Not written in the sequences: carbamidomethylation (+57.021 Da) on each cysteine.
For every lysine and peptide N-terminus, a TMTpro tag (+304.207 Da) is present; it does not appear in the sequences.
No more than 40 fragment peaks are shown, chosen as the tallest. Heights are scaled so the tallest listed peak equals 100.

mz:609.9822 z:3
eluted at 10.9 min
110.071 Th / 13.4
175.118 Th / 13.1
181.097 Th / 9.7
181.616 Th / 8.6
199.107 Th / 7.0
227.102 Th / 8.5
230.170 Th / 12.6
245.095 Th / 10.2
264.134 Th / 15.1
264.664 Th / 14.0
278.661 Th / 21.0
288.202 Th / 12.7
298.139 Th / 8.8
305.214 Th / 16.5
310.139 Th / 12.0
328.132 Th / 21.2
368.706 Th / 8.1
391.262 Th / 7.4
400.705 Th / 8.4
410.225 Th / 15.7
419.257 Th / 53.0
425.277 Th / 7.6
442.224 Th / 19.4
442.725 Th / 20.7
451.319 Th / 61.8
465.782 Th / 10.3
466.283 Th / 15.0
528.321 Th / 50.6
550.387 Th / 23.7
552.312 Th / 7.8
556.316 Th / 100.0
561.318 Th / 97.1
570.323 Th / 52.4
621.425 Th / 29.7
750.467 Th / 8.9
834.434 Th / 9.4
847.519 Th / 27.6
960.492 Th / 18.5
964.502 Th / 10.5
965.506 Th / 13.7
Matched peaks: y1 +K at 451.319 | y2 +V at 550.387 | y3 +A at 621.425 | y4 +E at 750.467 | y5 +P at 847.519 | b1 +N at 419.257 | b2 +H at 556.316 | b2^2+ at 278.661 | b4^2+ +PM[Oxidation] at 400.705 | y6-98^2+ at 465.782 | b5-98^2+ at 442.224 | a1 at 391.262 | a2 at 528.321 | internal PE-28 at 199.107 | internal PE at 227.102 | internal PM[Oxidation] at 245.095 | internal PEA at 298.139 | Imm-H at 110.071 | cleaved tag at 305.214 | b5-98^2+ iso1 at 442.725
Candidate: NHPM[Oxidation]T[Phospho]PEAVK
Est. probability: 99%
Modified residues: oxidation on M4 and phosphorylation on T5; Molecular formula: C64[13C]14H129N16[15N]4O25PS; Monoisotopic mass: 1826.9247 Da; Explained intensity: 57%; Precursor neutral mass: 1826.925 Da; Stretches of unproven order: P3-M4

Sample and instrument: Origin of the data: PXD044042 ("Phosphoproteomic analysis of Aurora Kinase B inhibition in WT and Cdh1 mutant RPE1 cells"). The biological material was derived from Homo sapiens. Sample conditions: strain: RPE1; material: cells; tmt mix: wild type and Cdh1 mutant, barasertib and untreated. Enzyme: trypsin. Recorded with HCD fragmentation (instrument: Orbitrap Eclipse).